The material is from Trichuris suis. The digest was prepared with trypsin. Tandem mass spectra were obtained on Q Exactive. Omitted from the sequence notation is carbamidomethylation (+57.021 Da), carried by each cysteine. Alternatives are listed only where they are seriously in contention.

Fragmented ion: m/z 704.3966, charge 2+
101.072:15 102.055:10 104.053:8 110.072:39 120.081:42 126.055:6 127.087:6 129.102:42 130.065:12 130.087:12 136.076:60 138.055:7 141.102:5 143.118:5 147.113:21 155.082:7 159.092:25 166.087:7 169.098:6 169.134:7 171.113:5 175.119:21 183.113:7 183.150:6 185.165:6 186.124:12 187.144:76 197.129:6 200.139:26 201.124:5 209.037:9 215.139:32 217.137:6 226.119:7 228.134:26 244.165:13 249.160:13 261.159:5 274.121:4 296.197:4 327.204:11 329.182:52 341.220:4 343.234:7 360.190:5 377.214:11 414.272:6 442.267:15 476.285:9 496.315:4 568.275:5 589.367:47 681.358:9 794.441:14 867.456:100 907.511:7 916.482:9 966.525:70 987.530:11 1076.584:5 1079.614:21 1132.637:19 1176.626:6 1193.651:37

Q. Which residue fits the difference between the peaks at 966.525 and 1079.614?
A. Spacing 113.089 -> leucine or isoleucine (L/I), residue mass 113.084.

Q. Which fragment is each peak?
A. {"175.119": "y1 +R", "377.214": "y3 +TT", "476.285": "y4 +V", "589.367": "y5 +L", "867.456": "y7 +YD", "966.525": "y8 +V", "1079.614": "y9 +L", "1193.651": "y10 +N", "215.139": "b2 +TL", "329.182": "b3 +N", "442.267": "b4 +L", "360.190": "y3-NH3", "1176.626": "y10-NH3", "197.129": "b2-H2O", "187.144": "a2", "414.272": "a4", "183.113": "internal VT-H2O", "200.139": "internal LN-CO", "201.124": "internal VT", "228.134": "internal LN", "327.204": "internal NLV", "341.220": "internal LNL", "136.076": "Imm-Y"}

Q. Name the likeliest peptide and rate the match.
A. TLNLVYDLVTTR (prob. 99%)

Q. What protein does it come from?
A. Coatomer subunit beta (M514_05996, A0A085MW35), residues 351 to 362 (shared; other genes: 1).

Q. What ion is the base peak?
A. The peak at m/z 867.456 comes from y7, that is, the last 7 residues (YDLVTTR), charge 1+.